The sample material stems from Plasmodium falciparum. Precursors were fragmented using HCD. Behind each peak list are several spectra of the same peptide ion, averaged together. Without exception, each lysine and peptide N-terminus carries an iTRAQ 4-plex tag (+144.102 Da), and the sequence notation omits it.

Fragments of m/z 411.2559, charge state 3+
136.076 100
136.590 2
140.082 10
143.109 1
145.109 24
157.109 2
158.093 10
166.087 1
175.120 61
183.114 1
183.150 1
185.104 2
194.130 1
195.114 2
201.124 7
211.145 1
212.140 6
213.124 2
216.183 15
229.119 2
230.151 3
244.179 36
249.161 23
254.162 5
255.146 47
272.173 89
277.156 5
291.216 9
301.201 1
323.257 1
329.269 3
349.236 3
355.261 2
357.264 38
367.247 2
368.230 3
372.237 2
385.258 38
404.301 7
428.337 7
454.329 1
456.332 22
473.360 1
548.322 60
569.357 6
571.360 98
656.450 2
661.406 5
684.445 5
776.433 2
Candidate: VLVDIYIPR
Confidence: secure, 99%
Lower-ranked matches: none close
Modifications: only the fixed ones | Order taken from the database: none
Ion assignments:
136.076 100 Y immonium
136.590 2 y2++
140.082 10 ?
143.109 1 ?
145.109 24 tag ion
157.109 2 y1-H2O
158.093 10 y1-NH3
166.087 1 ?
175.120 61 y1
183.114 1 ?
183.150 1 internal-IP-CO
185.104 2 ?
194.130 1 ?
195.114 2 ?
201.124 7 internal-DI-CO
211.145 1 internal-IP
212.140 6 ?
213.124 2 ?
216.183 15 a1
229.119 2 internal-DI
230.151 3 ?
244.179 36 b1
249.161 23 internal-IY-CO
254.162 5 y2-H2O
255.146 47 y2-NH3
272.173 89 y2
277.156 5 internal-IY
291.216 9 ?
301.201 1 ?
323.257 1 ?
329.269 3 a2
349.236 3 ?
355.261 2 ?
357.264 38 b2
367.247 2 y3-H2O
368.230 3 y3-NH3
372.237 2 ?
385.258 38 y3
404.301 7 ?
428.337 7 a3
454.329 1 ?
456.332 22 b3
473.360 1 ?
548.322 60 y4
569.357 6 ?
571.360 98 b4
656.450 2 a5
661.406 5 y5
684.445 5 b5
776.433 2 y6